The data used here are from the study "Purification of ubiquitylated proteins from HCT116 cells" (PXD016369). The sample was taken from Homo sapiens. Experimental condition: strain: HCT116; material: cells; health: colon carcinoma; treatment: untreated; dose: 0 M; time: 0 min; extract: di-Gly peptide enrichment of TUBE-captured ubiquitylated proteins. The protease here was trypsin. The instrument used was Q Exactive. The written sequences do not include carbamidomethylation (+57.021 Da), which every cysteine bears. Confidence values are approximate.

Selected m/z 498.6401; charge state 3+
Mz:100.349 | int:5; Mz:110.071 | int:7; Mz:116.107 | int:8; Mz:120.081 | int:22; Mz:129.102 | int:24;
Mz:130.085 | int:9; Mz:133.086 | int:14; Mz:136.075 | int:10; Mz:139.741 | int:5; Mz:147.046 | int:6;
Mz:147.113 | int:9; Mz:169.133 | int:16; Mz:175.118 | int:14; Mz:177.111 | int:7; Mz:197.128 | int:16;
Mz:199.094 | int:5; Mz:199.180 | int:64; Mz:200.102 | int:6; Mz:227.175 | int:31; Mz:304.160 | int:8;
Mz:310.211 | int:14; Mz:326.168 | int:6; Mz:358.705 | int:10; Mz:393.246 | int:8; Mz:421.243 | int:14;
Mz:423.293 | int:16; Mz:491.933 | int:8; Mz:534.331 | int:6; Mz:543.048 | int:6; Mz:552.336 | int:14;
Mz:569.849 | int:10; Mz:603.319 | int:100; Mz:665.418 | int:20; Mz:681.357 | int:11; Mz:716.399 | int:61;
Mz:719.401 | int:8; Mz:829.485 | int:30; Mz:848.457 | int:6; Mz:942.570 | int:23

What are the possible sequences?
LLEPVLLLGK[GG]ER, probability 0.99

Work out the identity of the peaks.
y1+ +R 175.12, y2+ +E 304.16, y4+ +GK[GG] 603.32, y5+ +L 716.40, y5++ 358.71, y6+ +L 829.49, y7+ +L 942.57, y9++ +PV 569.85, b2+ +LL 227.18, b5+ +EPV 552.34, b6+ +L 665.42, b5-H2O+ 534.33, a2+ 199.18, PV-CO internal 169.13, PV internal 197.13, PVL internal 310.21, EPV internal 326.17, PVLL internal 423.29

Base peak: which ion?
The peak at m/z 603.319 is the ion y4+, which here means the last 4 residues (GKER), charge 1+.